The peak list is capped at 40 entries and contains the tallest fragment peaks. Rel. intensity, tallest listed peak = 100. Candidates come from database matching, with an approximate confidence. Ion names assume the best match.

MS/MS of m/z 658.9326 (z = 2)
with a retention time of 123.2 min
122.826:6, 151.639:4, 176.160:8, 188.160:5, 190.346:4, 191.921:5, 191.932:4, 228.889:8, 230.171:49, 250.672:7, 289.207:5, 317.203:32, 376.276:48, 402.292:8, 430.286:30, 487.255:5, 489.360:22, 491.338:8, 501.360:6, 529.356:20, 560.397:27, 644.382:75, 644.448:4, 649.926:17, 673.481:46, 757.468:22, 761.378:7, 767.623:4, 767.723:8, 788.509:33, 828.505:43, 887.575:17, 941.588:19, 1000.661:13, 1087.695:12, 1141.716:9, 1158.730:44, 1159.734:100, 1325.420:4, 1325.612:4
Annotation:
  644.382 b4
  230.171 whole tag
  376.276 y1
  673.481 y4
  828.505 b6
  788.509 y5
  317.203 b1
  430.286 b2
  560.397 y3
  489.360 y2
  757.468 b5
  529.356 b3
  941.588 b7
  649.926 p-H2O++
  887.575 y6
  1000.661 y7
  402.292 a2
  501.360 a3
  289.207 a1
Plausible peptides:
  [+229.1629]-SLVDLAIK[+229.1629]: 99%
Mods: a TMT 6/10/11-plex tag on the N-terminus and a TMT 6/10/11-plex tag on K8 | Chemical formula: C55[13C]8H111N11[15N]2O16 | Calculated mass: 1315.8481 Da | Precursor mass error: +1.9 ppm | Share of listed intensity explained: 67% | Measured neutral mass: 1315.851 Da | Stretches of unproven order: none

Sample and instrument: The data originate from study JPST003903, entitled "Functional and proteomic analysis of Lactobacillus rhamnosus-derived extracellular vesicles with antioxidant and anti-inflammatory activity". The biological source of the sample is Lacticaseibacillus rhamnosus. Conditions of this sample: strain: BS-Pro-8 (KCTC 15876BP); material: bacterial vesicles (extracellular vesicles and cell-derived vesicles, pooled); method: TMT 6-plex, nano-LC C18, Orbitrap Exploris 480; tmt channels: extracellular vesicles and cell-derived vesicles. The proteins had been digested by trypsin. MS2 fragmentation method: HCD.